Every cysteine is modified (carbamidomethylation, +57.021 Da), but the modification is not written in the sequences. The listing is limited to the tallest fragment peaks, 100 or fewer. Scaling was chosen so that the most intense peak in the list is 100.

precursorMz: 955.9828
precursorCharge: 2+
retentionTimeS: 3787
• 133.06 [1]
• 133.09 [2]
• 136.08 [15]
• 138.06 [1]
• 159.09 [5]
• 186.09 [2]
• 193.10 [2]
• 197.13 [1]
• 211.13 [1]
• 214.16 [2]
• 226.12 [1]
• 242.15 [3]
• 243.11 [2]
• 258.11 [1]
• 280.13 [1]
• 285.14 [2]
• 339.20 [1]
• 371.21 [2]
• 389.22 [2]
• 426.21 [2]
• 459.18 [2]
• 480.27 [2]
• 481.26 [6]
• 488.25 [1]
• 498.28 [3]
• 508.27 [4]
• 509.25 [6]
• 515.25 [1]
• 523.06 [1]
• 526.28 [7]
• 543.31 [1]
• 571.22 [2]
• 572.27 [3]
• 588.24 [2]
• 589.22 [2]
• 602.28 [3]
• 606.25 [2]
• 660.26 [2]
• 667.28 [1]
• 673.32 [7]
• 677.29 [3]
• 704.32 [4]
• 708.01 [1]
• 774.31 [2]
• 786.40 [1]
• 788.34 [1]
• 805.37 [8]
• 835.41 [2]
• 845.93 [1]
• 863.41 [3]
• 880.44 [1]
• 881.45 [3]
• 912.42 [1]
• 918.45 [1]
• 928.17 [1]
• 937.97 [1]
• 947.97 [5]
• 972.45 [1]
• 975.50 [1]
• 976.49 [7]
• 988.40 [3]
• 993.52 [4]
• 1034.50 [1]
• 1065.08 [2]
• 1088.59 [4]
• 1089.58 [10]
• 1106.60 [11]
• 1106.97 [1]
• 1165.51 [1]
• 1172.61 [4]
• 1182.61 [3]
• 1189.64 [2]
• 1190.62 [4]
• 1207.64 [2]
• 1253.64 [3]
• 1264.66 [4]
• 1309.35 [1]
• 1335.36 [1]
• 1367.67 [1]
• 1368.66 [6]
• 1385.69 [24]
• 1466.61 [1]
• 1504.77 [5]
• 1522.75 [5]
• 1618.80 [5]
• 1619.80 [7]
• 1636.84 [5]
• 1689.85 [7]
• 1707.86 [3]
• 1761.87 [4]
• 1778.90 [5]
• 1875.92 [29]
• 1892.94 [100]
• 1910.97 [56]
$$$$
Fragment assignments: [(1910.97, "p"), (1385.69, "y13"), (1106.60, "b9"), (1089.58, "b9-NH3"), (805.37, "y8"), (1619.80, "b14-NH3"), (1689.85, "b15-H2O"), (526.28, "b4"), (976.49, "b8-NH3"), (1368.66, "y13-NH3"), (509.25, "b4-NH3"), (1522.75, "y14"), (1504.77, "b13-NH3"), (1636.84, "b14"), (1778.90, "b16"), (1264.66, "b11"), (1190.62, "b10-NH3"), (704.32, "y7"), (1088.59, "b9-H2O"), (508.27, "b4-H2O"), (993.52, "b8"), (1761.87, "b16-NH3"), (863.41, "b7-NH3"), (242.15, "b2"), (881.45, "b16-NH3^2"), (498.28, "a4"), (1707.86, "b15"), (389.22, "b3"), (835.41, "y15^2"), (1207.64, "b10"), (186.09, "y2-H2O"), (371.21, "b3-H2O"), (214.16, "a2"), (1189.64, "b10-H2O"), (975.50, "b8-H2O"), (258.11, "y3-NH3"), (788.34, "y8-NH3"), (918.45, "y9"), (133.06, "y1"), (845.93, "b15-NH3^2"), (1367.67, "y13-H2O"), (880.44, "b7"), (488.25, "b8-H2O^2")]
Leading candidate: QLFHPEQLITGKEDAAN
Estimated confidence: moderate
Lower-ranked matches: QIFHPEQLITGKEDAAN [very weak]
Leucine and isoleucine cannot be told apart here.

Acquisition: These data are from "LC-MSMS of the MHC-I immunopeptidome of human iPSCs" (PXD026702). Origin (species): Homo sapiens. The study profiles MHC class I-presented peptides of human induced pluripotent stem cells to find pluripotency-associated peptides that could serve as shared tumor-specific antigens. Three iPSC lines were analysed either untreated or after interferon gamma treatment to raise MHC-I levels, each in two technical injections. Experimental condition: strain: Fibro-iPSC; material: cells; treatment: untreated; extract: MHC class I immunoprecipitation (W6/32). The peptides under study were measured in the absence of a protease digestion step. Data acquired on Q Exactive HF.